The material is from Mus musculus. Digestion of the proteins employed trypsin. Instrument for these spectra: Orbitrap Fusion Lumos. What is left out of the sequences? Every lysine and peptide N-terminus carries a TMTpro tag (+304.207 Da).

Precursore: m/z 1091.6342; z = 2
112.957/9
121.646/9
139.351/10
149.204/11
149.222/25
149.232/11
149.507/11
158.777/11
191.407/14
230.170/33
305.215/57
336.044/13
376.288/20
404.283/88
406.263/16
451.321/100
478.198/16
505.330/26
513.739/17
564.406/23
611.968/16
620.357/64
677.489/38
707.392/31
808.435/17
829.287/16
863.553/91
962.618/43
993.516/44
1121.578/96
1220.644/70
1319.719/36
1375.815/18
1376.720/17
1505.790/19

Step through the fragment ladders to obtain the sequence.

The 2+ precursor at m/z 1091.6342 corresponds to a neutral mass of 2181.254 Da.

y series | from C-terminus | start H2O + H+ (19.018):
y1 451.321: +432.303 = K(+304.21)
y2 564.406: +113.085 = L/I
y3 677.489: +113.083 = L/I
y 863.553: +186.064 = possibly W, or A + D, or E + G
y 962.618: +99.065 = V
Last y -> MH+ (whole peptide): 1219.64 = a gap that this step does not resolve

b ladder from the N-terminus, baseline proton = 1.007:
b1 404.283: +403.276 = V with the terminal +304.21
b2 505.330: +101.047 = T
b3 620.357: +115.027 = D
b4 707.392: +87.035 = S
b5 808.435: +101.043 = T
b7 993.516: +185.081 = possibly A + N, or G + Q
b8 1121.578: +128.062 = Q
b9 1220.644: +99.066 = V
b10 1319.719: +99.075 = V
b 1505.790: +186.071 = possibly W, or A + D, or E + G
How far from the last b ion to MH+ minus water? 658.46 = a gap that this step does not resolve

What the steps support is VTDST[185.081]QVV[186.071]LLK; they leave the rest open. I and L are not distinguished.

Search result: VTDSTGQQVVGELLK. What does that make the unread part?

GQ accounts for the 185.081 gap (calc. 185.080).
GE accounts for the 186.071 gap (calc. 186.064).
The whole peptide comes to 2181.250 Da, against 2181.254 measured.

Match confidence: 0.99
Peaks accounted for:
m/z 451.321: y1
m/z 1121.578: b8
m/z 863.553: y5
m/z 404.283: b1
m/z 1220.644: b9
m/z 620.357: b3
m/z 305.215: intact tag
m/z 993.516: b7
m/z 962.618: y6
m/z 677.489: y3
m/z 1319.719: b10
m/z 707.392: b4
m/z 505.330: b2
m/z 564.406: y2
m/z 376.288: a1
m/z 1505.790: b12
m/z 808.435: b5